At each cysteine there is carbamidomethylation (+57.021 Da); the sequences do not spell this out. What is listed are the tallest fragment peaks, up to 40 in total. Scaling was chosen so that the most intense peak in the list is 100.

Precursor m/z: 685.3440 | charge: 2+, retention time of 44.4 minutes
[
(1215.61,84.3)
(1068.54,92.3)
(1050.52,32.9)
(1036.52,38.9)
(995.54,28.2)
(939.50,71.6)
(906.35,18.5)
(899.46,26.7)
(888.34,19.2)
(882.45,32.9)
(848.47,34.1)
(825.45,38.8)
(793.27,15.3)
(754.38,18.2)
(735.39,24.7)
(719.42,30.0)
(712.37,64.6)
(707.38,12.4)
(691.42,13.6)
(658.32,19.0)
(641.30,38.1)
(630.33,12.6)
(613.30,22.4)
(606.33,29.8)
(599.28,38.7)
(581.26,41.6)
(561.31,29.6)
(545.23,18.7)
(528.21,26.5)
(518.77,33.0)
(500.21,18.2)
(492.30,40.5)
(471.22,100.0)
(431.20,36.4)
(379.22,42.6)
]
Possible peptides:
1) GPFENLLQHLSD - high
Modifications: none; Molecular formula: C61H92N16O20; Cleavages seen: 8 of 11; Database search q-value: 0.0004; Neutral mass: 1368.673 Da; Order not shown by the fragments: G1-P2, L10-D12
Fragment matches: 431.20 b4+, 471.22 y4+, 492.30 internal-LLQH, 518.77 b9++, 528.21 b5-NH3+, 545.23 b5+, 581.26 y5-H2O+, 599.28 y5+, 630.33 a6+, 641.30 b6-NH3+, 658.32 b6+, 712.37 y6+, 754.38 b7-NH3+, 825.45 y7+, 882.45 b8-NH3+, 899.46 b8+, 939.50 y8+, 1036.52 b9+, 1050.52 y9-H2O+, 1068.54 y9+, 1215.61 y10+

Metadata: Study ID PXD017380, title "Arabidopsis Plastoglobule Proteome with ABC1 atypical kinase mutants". The sample was obtained from Arabidopsis thaliana. Recorded for this sample: strain: Col-0; time: 2.5 weeks growth; medium: soil, 16 hour photoperiod. The peptides result from digestion with trypsin. Source instrument: Q Exactive.